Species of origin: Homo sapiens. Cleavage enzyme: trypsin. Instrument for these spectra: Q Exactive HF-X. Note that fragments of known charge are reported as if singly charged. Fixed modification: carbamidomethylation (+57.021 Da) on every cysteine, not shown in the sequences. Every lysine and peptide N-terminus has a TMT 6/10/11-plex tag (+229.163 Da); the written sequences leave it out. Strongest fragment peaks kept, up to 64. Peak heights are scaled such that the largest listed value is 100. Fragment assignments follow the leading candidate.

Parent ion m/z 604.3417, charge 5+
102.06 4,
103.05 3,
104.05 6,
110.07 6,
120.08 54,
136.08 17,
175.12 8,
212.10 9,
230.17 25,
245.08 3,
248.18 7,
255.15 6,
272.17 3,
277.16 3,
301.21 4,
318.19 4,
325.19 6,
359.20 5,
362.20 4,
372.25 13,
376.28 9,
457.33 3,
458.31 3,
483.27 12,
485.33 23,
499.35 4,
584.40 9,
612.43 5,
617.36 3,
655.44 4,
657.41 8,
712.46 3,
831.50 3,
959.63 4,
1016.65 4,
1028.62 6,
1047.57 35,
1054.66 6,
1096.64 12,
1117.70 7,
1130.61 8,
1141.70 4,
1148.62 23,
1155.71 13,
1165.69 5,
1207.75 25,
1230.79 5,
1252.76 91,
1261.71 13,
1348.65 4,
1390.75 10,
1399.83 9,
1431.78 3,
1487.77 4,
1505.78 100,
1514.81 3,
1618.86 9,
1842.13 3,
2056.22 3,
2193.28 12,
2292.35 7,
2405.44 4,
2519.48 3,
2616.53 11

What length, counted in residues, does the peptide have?
It contains 20 residues.

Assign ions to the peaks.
{"102.06": "imm(E)", "120.08": "imm(F)", "175.12": "y1", "212.10": "internal PN", "230.17": "tag ion", "245.08": "internal ED", "255.15": "y2-NH3", "272.17": "y2", "325.19": "internal IPN", "483.27": "y4", "657.41": "internal PTTK", "831.50": "b3", "1047.57": "b5", "1054.66": "y7", "1130.61": "b6-H2O", "1148.62": "b6", "1155.71": "y8", "1252.76": "y9", "1261.71": "b7", "1390.75": "b8", "1399.83": "y10", "1487.77": "b9-H2O", "1505.78": "b9", "1618.86": "b10"}

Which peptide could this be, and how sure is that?
DEKTDTLEDLFPTTKIPNPR [99%]

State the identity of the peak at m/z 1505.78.
m/z 1505.78 = b9; the first 9 residues (DEKTDTLED), charge 1+.